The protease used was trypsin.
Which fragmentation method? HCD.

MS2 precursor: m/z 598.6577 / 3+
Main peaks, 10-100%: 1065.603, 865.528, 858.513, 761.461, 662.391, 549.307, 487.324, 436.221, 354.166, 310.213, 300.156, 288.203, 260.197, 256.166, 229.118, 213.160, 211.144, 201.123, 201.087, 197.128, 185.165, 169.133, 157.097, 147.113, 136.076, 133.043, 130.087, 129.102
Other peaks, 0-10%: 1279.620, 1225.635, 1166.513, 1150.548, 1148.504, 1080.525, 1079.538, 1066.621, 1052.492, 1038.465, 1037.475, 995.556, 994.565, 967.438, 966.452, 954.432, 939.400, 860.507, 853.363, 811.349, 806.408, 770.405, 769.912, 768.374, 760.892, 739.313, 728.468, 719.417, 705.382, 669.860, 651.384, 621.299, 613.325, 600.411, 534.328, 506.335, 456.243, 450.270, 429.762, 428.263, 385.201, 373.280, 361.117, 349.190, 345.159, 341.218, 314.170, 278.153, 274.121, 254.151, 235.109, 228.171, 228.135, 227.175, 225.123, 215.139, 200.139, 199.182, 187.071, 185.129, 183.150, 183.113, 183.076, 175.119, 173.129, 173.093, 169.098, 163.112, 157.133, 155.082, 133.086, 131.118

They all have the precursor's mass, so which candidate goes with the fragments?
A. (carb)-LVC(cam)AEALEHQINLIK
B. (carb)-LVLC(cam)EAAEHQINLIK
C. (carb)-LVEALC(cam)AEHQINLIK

C.

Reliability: 99%
Interpreted peaks: 129.102 = a1 | 130.087 = y1-17 | 133.043 = imm. C(cam) | 147.113 = y1 | 157.097 = b1 | 228.171 = a2 | 256.166 = b2 | 260.197 = y2 | 300.156 = int VEA | 314.170 = int EAL | 341.218 = int INL | 345.159 = int ALC(cam) | 361.117 = int C(cam)AE | 373.280 = y3 | 456.243 = b4 | 487.324 = y4 | 600.411 = y5 | 613.325 = y10^2+ | 669.860 = y11^2+ | 705.382 = y12^2+ | 728.468 = y6 | 760.892 = y13-18^2+ | 769.912 = y13^2+ | 865.528 = y7 | 994.565 = y8 | 1065.603 = y9 | 1225.635 = y10